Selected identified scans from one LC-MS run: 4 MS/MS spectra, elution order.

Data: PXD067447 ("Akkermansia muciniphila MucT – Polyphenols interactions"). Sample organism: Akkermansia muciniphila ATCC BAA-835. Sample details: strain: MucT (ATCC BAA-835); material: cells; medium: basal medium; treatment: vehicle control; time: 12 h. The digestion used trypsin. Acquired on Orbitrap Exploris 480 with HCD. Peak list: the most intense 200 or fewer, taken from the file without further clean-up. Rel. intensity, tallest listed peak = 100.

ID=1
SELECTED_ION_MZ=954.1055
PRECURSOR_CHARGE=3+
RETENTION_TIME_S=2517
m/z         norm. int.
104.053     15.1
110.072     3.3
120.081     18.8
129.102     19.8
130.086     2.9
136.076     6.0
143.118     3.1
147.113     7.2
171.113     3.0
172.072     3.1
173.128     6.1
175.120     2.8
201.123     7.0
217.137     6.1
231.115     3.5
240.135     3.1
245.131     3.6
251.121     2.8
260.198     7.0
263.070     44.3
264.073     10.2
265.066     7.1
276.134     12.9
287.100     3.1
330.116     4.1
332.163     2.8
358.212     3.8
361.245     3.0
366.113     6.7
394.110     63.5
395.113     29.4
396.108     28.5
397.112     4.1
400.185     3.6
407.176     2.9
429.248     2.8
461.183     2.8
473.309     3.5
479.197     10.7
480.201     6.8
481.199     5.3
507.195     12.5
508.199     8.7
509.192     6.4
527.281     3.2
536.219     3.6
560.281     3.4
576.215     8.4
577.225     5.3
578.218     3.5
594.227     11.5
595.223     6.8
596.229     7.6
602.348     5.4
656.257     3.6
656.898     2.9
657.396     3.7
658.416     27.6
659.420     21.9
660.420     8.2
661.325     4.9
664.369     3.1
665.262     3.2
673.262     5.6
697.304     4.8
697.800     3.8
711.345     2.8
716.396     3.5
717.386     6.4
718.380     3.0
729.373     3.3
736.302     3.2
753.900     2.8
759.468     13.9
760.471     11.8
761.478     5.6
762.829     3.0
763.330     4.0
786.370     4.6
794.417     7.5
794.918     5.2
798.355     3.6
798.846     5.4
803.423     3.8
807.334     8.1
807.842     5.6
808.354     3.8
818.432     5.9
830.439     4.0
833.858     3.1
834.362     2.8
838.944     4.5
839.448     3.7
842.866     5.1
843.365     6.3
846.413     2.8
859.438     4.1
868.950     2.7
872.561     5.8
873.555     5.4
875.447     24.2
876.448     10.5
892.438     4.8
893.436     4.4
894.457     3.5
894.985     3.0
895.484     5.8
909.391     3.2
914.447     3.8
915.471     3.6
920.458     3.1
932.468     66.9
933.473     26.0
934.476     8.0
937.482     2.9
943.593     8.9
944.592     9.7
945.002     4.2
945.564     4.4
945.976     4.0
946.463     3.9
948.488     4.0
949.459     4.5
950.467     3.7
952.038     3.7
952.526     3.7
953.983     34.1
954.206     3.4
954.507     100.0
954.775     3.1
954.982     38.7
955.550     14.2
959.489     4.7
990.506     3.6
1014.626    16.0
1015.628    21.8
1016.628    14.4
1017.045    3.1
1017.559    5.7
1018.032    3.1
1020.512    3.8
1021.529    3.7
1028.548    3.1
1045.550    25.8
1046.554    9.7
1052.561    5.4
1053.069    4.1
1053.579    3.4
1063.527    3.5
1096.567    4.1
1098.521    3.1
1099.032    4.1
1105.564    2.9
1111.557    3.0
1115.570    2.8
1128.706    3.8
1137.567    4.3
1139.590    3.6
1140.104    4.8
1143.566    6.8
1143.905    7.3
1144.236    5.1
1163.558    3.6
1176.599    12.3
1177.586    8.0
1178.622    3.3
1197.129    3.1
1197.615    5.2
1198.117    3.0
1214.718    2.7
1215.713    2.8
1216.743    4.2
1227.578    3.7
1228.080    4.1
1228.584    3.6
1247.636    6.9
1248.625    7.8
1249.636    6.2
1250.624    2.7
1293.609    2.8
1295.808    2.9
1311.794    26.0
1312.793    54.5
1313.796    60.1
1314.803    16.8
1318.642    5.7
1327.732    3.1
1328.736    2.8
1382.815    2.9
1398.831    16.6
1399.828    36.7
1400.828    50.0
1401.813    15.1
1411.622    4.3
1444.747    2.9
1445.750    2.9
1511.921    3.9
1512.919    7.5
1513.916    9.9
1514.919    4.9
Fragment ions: 104.053 [M immonium], 120.081 [F immonium], 129.102 [y1-H2O], 130.086 [y1-NH3], 147.113 [y1], 260.198 [y2], 276.134 [b3], 358.212 [internal ATKG], 407.176 [b4], 473.309 [y4], 479.197 [internal AFME], 480.201 [internal AFME 13C], 536.219 [b5], 602.348 [y5], 665.262 [b6], 697.304 [b14-H2O^2+], 697.800 [b14-H2O^2+ 13C], 717.386 [y6], 736.302 [b7], 762.829 [b15-H2O^2+], 763.330 [b15-H2O^2+ 13C], 798.846 [b16-NH3^2+], 807.334 [b16^2+], 807.842 [b16^2+ 13C], 818.432 [y7], 833.858 [b17-H2O^2+], 834.362 [b17-H2O^2+ 13C], 842.866 [b17^2+], 843.365 [b17^2+ 13C], 859.438 [y17-H2O^2+], 875.447 [y8], 876.448 [y8 13C], 914.447 [y9-H2O], 932.468 [y9], 933.473 [y9 13C], 934.476 [y9 13C2], 945.976 [y19-NH3^2+], 1028.548 [y10-NH3], 1045.550 [y10], 1046.554 [y10 13C], 1098.521 [y22^2+], 1176.599 [y11], 1227.578 [y24^2+], 1228.080 [y24^2+ 13C], 1228.584 [y24^2+ 13C2], 1247.636 [y12], 1318.642 [y13], 1411.622 [b14]
Best candidate: GAFMEEACNATKGTMAAMIGGTDENVIK
Estimated confidence: 99%

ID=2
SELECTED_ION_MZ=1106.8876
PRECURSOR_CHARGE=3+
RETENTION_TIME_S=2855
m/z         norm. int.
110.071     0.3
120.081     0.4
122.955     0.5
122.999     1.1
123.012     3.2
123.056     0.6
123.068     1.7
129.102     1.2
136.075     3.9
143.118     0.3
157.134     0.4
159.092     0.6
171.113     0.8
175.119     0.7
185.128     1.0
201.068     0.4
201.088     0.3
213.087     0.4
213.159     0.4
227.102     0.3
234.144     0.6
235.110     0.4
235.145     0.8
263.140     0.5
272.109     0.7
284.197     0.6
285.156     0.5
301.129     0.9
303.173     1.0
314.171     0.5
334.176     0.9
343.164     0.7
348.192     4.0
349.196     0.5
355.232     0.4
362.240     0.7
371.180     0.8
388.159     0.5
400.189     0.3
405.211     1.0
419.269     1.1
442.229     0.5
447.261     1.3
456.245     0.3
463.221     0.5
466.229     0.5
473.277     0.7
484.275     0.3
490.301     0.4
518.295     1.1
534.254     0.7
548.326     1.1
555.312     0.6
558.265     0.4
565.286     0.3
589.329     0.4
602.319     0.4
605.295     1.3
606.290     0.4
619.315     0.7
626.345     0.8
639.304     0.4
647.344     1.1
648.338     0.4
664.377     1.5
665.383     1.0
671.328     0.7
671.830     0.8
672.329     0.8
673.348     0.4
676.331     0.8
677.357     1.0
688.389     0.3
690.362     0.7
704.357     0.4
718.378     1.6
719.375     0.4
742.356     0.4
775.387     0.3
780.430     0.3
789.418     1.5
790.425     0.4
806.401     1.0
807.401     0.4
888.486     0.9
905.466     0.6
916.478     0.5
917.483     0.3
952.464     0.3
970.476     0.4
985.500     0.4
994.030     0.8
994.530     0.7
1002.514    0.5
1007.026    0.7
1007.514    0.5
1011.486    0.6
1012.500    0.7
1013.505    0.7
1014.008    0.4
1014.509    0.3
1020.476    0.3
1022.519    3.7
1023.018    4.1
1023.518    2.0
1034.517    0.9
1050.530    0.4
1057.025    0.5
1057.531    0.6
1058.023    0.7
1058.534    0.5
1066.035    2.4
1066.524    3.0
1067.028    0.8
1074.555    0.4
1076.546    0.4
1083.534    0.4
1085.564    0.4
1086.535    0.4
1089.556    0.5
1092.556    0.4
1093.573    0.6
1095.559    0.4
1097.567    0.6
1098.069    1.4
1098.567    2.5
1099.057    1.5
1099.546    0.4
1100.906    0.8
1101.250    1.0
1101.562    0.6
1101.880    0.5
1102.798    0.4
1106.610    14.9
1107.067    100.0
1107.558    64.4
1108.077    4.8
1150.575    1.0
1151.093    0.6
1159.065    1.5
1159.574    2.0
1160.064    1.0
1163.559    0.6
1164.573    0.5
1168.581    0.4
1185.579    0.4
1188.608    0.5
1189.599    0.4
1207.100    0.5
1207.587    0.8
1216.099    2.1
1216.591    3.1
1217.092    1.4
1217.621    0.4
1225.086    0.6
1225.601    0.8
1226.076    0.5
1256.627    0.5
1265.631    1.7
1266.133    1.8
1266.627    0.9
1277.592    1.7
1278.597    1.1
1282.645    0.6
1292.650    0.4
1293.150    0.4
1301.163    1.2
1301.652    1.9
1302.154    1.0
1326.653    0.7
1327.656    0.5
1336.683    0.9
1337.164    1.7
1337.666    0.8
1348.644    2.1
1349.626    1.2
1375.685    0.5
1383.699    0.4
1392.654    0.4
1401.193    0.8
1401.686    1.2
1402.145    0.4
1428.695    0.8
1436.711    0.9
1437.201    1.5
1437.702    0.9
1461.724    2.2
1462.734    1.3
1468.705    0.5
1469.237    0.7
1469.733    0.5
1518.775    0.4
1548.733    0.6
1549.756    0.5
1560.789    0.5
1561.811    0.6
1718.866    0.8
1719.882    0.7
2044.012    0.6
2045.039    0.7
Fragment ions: 129.102 [y1-H2O], 136.075 [Y immonium], 143.118 [internal VA-CO], 157.134 [a2], 159.092 [W immonium], 171.113 [internal VA], 185.128 [b2], 201.088 [internal AE], 213.087 [internal PD], 213.159 [internal VL], 234.144 [y2], 235.110 [internal AY], 235.145 [internal YV-CO], 263.140 [internal YV], 284.197 [internal VLA], 285.156 [internal AVN], 301.129 [internal NW], 334.176 [internal AYV], 343.164 [internal AEAA], 348.192 [b3], 349.196 [b3 13C], 362.240 [y3], 419.269 [a4], 447.261 [b4], 463.221 [internal YVAE], 490.301 [a5], 518.295 [b5], 548.326 [y4], 639.304 [y10^2+], 647.344 [b6], 677.357 [y5], 718.378 [b7], 719.375 [b7 13C], 789.418 [b8], 790.425 [b8 13C], 806.401 [y6], 807.401 [y6 13C], 888.486 [b9], 905.466 [y7], 916.478 [y16^2+], 985.500 [b10-NH3], 1002.514 [b10], 1022.519 [y18^2+], 1023.018 [y18^2+ 13C], 1023.518 [y18^2+ 13C2], 1034.517 [y8], 1057.025 [y19-H2O^2+], 1057.531 [y19-H2O^2+ 13C], 1066.035 [y19^2+], 1100.906 [precursor-H2O^3+], 1150.575 [y20-NH3^2+], 1159.065 [y20^2+], 1159.574 [y20^2+ 13C], 1163.559 [y9], 1164.573 [y9 13C], 1188.608 [b11], 1207.100 [y21-H2O^2+], 1216.099 [y21^2+], 1216.591 [y21^2+ 13C], 1217.092 [y21^2+ 13C2], 1256.627 [y22-H2O^2+], 1265.631 [y22^2+], 1266.133 [y22^2+ 13C], 1266.627 [y22^2+ 13C2], 1277.592 [y10], 1278.597 [y10 13C], 1292.650 [y23-NH3^2+], 1293.150 [y23-NH3^2+ 13C], 1301.163 [y23^2+], 1336.683 [y24^2+], 1348.644 [y11], 1392.654 [y25-NH3^2+], 1401.193 [y25^2+], 1401.686 [y25^2+ 13C], 1436.711 [y26^2+], 1437.201 [y26^2+ 13C], 1437.702 [y26^2+ 13C2], 1461.724 [y12], 1462.734 [y12 13C], 1560.789 [y13], 1718.866 [y15], 1719.882 [y15 13C], 2044.012 [y18]
Best candidate: LAYVAEAAVNWSPDLGTVLANEEVEEWKSK
Estimated confidence: 99%

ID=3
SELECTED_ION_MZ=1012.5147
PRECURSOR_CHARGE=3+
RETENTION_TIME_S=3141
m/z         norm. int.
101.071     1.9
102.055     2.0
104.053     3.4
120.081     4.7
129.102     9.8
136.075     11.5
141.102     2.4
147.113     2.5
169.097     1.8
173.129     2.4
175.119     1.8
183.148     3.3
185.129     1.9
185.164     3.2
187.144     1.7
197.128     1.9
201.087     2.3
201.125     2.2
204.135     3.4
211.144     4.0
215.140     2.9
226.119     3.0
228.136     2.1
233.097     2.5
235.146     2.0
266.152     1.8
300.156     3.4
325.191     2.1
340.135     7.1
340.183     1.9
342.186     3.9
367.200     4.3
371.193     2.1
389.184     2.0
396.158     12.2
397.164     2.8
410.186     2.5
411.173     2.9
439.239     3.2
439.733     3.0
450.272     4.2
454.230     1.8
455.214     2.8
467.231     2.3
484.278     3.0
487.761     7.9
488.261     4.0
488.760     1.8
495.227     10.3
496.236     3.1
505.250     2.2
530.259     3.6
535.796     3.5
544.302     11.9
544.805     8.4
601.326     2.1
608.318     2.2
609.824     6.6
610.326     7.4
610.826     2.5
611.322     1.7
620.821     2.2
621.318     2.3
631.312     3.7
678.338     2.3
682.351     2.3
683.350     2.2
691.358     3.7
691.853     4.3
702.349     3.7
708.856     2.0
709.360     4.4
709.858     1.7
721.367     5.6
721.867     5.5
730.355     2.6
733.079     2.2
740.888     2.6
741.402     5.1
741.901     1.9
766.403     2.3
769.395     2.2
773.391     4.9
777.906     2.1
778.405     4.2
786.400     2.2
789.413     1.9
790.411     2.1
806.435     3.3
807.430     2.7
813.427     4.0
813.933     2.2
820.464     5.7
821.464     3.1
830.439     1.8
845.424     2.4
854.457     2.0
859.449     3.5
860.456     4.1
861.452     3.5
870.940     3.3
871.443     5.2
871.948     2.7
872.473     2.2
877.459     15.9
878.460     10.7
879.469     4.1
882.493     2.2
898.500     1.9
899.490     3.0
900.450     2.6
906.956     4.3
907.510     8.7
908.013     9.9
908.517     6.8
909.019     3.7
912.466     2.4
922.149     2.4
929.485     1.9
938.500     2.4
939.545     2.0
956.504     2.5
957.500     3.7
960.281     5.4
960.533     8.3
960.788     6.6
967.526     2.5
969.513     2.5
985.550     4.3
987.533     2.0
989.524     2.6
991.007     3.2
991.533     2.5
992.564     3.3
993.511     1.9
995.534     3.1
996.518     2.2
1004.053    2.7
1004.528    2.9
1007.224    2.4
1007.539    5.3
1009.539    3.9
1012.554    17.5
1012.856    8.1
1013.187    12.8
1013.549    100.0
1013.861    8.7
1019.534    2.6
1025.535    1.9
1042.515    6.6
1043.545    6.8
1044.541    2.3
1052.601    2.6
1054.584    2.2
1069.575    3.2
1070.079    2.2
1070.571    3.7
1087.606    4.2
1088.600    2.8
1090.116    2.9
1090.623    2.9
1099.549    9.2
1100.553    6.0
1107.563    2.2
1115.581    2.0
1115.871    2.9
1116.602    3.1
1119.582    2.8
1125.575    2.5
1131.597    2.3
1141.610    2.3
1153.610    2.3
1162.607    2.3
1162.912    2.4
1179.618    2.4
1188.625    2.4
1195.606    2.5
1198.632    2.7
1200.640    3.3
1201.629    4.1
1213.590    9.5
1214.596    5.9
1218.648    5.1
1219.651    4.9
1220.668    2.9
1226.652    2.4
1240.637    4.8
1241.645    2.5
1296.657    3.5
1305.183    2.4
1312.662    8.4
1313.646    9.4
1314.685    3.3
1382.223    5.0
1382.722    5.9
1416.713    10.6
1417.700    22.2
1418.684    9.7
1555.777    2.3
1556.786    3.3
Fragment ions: 101.071 [a1], 104.053 [M immonium], 129.102 [y1-H2O], 136.075 [Y immonium], 147.113 [y1], 204.135 [y2], 226.119 [b2], 266.152 [internal APP], 340.135 [b3-NH3], 342.186 [internal PLM], 367.200 [y3], 410.186 [b4-H2O], 411.173 [b4-NH3], 450.272 [internal PPALA], 505.250 [internal PLMY], 530.259 [y4], 631.312 [y5], 702.349 [y6], 740.888 [y15-H2O^2+], 769.395 [y16-H2O^2+], 773.391 [y7], 778.405 [y16^2+], 789.413 [b8-NH3], 806.435 [b8], 859.449 [b9-H2O], 877.459 [b9], 878.460 [b9 13C], 879.469 [b9 13C2], 900.450 [y18-H2O^2+], 956.504 [b10-H2O], 957.500 [b10-NH3], 1042.515 [y10], 1069.575 [b11-H2O], 1070.571 [b11-NH3], 1087.606 [b11], 1099.549 [y11], 1100.553 [y11 13C], 1115.581 [y22^2+], 1198.632 [y24-H2O^2+], 1200.640 [b12-H2O], 1201.629 [b12-NH3], 1213.590 [y12], 1214.596 [y12 13C], 1218.648 [b12], 1219.651 [b12 13C], 1312.662 [y13], 1555.777 [y16], 1556.786 [y16 13C]
Best candidate: QPMAPPALAPLMYVGSVVNGPTAAATYYGK
Estimated confidence: 99%

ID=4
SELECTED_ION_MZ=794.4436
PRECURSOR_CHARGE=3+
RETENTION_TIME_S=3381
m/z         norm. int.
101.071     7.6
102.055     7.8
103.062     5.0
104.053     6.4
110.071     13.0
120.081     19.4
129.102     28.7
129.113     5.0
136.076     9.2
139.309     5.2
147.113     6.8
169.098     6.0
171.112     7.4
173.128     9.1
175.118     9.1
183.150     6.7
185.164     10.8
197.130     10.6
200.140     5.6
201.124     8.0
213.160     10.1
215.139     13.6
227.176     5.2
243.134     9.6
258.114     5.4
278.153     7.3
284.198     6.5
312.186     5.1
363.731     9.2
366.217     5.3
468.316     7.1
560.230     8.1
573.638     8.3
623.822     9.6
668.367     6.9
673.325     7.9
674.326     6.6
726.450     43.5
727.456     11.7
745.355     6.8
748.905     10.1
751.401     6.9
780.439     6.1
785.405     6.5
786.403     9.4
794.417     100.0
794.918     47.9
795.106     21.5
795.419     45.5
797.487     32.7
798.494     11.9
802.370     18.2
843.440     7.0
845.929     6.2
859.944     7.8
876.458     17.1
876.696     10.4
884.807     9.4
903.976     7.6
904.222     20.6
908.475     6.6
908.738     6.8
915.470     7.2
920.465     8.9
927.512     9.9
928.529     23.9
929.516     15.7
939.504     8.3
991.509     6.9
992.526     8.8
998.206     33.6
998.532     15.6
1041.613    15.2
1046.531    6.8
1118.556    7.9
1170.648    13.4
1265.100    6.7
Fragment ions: 102.055 [E immonium], 104.053 [M immonium], 120.081 [F immonium], 129.113 [R immonium], 171.112 [b2], 175.118 [y1], 284.198 [b3], 363.731 [y6^2+], 468.316 [b5], 726.450 [y6], 727.456 [y6 13C], 797.487 [y7], 798.494 [y7 13C], 928.529 [y8], 1041.613 [y9], 1170.648 [y10]
Best candidate: VAILAAPGFEEIELMAPLDILR
Estimated confidence: 90%